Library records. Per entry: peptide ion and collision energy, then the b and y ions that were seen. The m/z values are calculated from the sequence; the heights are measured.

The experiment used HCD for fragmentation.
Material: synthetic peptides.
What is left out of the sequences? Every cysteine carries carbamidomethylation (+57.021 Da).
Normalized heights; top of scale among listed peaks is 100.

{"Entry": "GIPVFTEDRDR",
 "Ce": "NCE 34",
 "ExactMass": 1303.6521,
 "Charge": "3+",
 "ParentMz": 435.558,
 "mz_values": [171.11,175.12,223.63,281.14,290.15,345.66,396.19,446.25,469.72,519.25,561.27,567.78,690.32,791.36,938.43,1037.50],
 "intensity_values": [7,25,14,14,4,2,11,3,100,69,1,47,1,3,2,1],
 "annotation": ["b2+","y1+","y3++","y4++","y2+","y5++","y6++","y3+","y7++","y8++","y4+","y9++","y5+","y6+","y7+","y8+"]}

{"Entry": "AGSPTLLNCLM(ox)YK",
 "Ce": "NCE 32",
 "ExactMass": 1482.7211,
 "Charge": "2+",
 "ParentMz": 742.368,
 "mz_values": [129.07,147.11,216.10,310.18,313.15,414.20,422.69,457.21,479.23,527.28,535.77,570.30,586.30,634.82,640.37,678.34,730.33,754.41,844.37,914.44,957.45,1070.54,1171.58,1174.56,1268.64,1355.67],
 "intensity_values": [9,13,15,30,4,7,1,36,2,10,4,18,2,76,4,4,30,1,97,1,100,50,34,1,16,1],
 "annotation": ["b2+","y1+","b3+","y2+","b4+","b5+","y6++","y3+","y7++","b6+","y8++","y4+","y9++","y10++","b7+","y11++","y5+","b8+","y6+","b9+","y7+","y8+","y9+","b11+","y10+","y11+"]}

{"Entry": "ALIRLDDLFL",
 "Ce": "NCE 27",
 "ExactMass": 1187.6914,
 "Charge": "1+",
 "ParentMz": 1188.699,
 "mz_values": [298.21,454.31,567.40,682.42,797.45,891.49,910.54,1057.60],
 "intensity_values": [1,8,3,38,100,2,8,10],
 "annotation": ["b3+","b4+","b5+","b6+","b7+","y7+","b8+","b9+"]}

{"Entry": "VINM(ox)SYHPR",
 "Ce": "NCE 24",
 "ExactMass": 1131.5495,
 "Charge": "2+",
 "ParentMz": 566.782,
 "mz_values": [175.12,213.16,272.17,327.20,330.17,403.68,409.23,460.71,474.24,517.25,561.27,572.29,659.33,724.33,806.36,861.39,920.40,958.45,1033.49],
 "intensity_values": [3,21,49,10,3,3,18,100,4,30,3,10,19,2,12,26,57,1,1],
 "annotation": ["y1+","b2+","y2+","b3+","y5++","y6++","y3+","y7++","b4+","y8++","b5+","y4+","y5+","b6+","y6+","b7+","y7+","b8+","y8+"]}

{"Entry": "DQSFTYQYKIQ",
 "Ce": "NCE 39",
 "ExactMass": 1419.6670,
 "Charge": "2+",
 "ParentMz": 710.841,
 "mz_values": [147.08,244.09,260.16,331.12,388.26,478.19,551.32,579.24,679.38,842.44,943.49,1177.59],
 "intensity_values": [52,100,31,27,39,1,18,3,5,3,2,1],
 "annotation": ["y1+","b2+","y2+","b3+","y3+","b4+","y4+","b5+","y5+","y6+","y7+","y9+"]}

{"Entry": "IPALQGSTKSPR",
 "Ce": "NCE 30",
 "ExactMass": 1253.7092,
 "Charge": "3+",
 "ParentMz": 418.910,
 "mz_values": [175.12,211.14,244.15,272.17,282.18,294.68,359.20,366.70,430.73,487.27,522.79,571.32,588.35,675.38,732.40,860.46,973.54,1044.58],
 "intensity_values": [7,6,1,9,14,3,24,6,23,70,95,100,13,10,60,37,13,6],
 "annotation": ["y1+","b2+","y4++","y2+","b3+","y5++","y3+","y7++","y8++","y9++","y10++","y11++","y5+","y6+","y7+","y8+","y9+","y10+"]}

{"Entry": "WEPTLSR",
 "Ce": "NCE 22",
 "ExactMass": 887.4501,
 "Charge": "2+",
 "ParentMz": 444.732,
 "mz_values": [175.12,262.15,287.17,316.13,375.24,476.28,573.34,702.38],
 "intensity_values": [1,1,29,32,1,3,100,5],
 "annotation": ["y1+","y2+","y5++","b2+","y3+","y4+","y5+","y6+"]}

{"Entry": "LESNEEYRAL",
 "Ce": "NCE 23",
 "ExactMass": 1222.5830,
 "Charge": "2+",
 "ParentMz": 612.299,
 "mz_values": [132.10,203.14,243.13,330.17,359.24,491.24,511.23,522.30,546.75,555.76,573.25,651.35,702.29,780.39,894.43,981.46,1092.50,1110.51],
 "intensity_values": [2,7,50,8,16,7,5,21,10,8,5,22,4,16,14,100,5,12],
 "annotation": ["y1+","y2+","b2+","b3+","y3+","y8++","b8++","y4+","b9++","y9++","b5+","y5+","b6+","y6+","y7+","y8+","b9+","y9+"]}

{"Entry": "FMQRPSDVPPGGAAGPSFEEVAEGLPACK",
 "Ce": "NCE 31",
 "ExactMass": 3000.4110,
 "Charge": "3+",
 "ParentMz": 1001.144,
 "mz_values": [147.11,307.14,378.18,475.23,563.28,635.31,645.34,706.34,734.85,767.37,774.38,845.42,862.39,944.49,961.46,1020.99,1058.51,1073.53,1202.57,1312.63,1340.64,1349.64,1411.68,1436.67,1468.70],
 "intensity_values": [8,24,9,100,7,6,14,6,7,5,12,19,65,12,50,11,7,11,11,11,6,7,14,6,17],
 "annotation": ["y1+","y2+","y3+","y4+","b4+","b12++","y6+","b14++","b15++","y14++","y7+","y8+","b7+","y9+","b8+","y21++","b9+","y10+","y11+","b26++","b13+","y12+","b14+","y13+","b15+"]}

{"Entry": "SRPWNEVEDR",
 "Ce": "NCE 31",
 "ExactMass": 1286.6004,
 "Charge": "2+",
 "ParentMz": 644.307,
 "mz_values": [175.12,244.14,290.15,522.74,761.34,770.36,998.47,1044.47,1113.50],
 "intensity_values": [98,27,42,42,19,22,32,100,65],
 "annotation": ["y1+","b2+","y2+","y8++","y6+","b6+","b8+","y8+","b9+"]}

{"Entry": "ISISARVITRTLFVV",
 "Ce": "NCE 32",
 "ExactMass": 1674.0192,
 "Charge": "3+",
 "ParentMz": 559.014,
 "mz_values": [118.09,201.12,217.15,314.21,656.41,681.42,729.94,737.96,779.48,781.47],
 "intensity_values": [11,18,7,10,6,27,41,54,25,100],
 "annotation": ["y1+","b2+","y2+","b3+","b12++","y12++","b13++","y13++","b14++","y14++"]}